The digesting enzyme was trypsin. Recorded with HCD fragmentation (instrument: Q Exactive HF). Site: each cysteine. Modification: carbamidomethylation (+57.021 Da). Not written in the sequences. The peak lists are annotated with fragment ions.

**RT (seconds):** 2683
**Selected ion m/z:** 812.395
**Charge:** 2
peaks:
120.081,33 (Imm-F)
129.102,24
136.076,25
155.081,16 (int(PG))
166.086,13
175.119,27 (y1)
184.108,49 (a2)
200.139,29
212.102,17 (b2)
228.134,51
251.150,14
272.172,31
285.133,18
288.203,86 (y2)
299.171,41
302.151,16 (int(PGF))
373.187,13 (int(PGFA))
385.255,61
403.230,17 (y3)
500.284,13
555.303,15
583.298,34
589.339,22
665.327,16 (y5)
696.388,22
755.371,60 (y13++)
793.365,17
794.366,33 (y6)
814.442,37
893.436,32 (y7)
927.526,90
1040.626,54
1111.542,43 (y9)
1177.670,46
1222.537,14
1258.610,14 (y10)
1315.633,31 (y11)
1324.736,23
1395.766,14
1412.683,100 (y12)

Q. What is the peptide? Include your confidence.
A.
* NPPGFAFVEFDDLR (99%)

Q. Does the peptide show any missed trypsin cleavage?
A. No, none.

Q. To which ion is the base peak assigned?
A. The m/z 1412.683 peak is y12, meaning the last 12 residues (PGFAFVEFDDLR), charge 1+.

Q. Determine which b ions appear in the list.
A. b2.